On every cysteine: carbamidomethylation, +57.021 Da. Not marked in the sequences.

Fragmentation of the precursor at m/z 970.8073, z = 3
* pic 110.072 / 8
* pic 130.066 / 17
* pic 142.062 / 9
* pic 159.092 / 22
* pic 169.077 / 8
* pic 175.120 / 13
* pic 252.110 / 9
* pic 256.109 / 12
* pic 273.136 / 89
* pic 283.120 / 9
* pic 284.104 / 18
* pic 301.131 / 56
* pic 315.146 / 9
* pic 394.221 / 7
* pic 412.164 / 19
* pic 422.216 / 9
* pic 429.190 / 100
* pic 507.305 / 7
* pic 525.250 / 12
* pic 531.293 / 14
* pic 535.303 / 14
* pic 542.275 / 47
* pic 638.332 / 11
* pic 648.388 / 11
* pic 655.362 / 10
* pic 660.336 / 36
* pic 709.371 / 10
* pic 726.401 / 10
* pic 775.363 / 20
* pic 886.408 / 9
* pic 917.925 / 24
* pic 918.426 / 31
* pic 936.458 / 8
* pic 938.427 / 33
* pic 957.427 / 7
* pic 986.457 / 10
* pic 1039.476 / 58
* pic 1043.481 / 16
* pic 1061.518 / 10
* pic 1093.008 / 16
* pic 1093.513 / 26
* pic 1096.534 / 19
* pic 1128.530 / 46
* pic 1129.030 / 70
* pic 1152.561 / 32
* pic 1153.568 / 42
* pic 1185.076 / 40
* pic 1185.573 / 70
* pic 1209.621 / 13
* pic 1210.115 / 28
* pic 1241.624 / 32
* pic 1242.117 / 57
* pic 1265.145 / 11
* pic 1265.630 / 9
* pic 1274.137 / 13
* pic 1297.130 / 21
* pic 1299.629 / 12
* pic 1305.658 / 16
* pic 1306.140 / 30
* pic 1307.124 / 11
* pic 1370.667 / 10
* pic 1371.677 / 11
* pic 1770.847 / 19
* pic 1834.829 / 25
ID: NWQLLAVNHPGYM(ox)AFLTYDEVQER
Certainty: almost certain
Modified residues: oxidation on M13; Chemical formula: C132H192N34O39S; Taxon: Homo sapiens; Neutral mass: 2909.400 Da; Residues whose order the peaks leave open: N1-W2, P10-M13, V21-E23
Peak identities: imm. H at 110.072 | imm. W at 159.092 | y1 at 175.120 | internal NH at 252.110 | a2 at 273.136 | b2-H2O at 283.120 | b2-NH3 at 284.104 | b2 at 301.131 | internal WQ at 315.146 | b3-NH3 at 412.164 | internal AVNH at 422.216 | b3 at 429.190 | b4-NH3 at 525.250 | y4 at 531.293 | b4 at 542.275 | b5-NH3 at 638.332 | b5 at 655.362 | y5 at 660.336 | b6-NH3 at 709.371 | b6 at 726.401 | y6 at 775.363 | y15^2 at 917.925 | y15^2 isotope at 918.426 | y7 at 938.427 | y16^2 at 986.457 | y8 at 1039.476 | y17^2 at 1043.481 | y18^2 at 1093.008 | y18^2 isotope at 1093.513 | y19-CH4SO^2 at 1096.534 | y19^2 at 1128.530 | y19^2 isotope at 1129.030 | y9 at 1152.561 | y9 isotope at 1153.568 | y20^2 at 1185.076 | y20^2 isotope at 1185.573 | y21-CH4SO^2 at 1209.621 | y21-CH4SO^2 isotope at 1210.115 | y21^2 at 1241.624 | y21^2 isotope at 1242.117 | y22-NH3^2 at 1297.130 | y10 at 1299.629 | y11 at 1370.667 | y11 isotope at 1371.677 | y15-CH4SO at 1770.847 | y15 at 1834.829

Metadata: The biological material was derived from Homo sapiens. The proteins were cleaved with trypsin. The peptide ions were fragmented by HCD.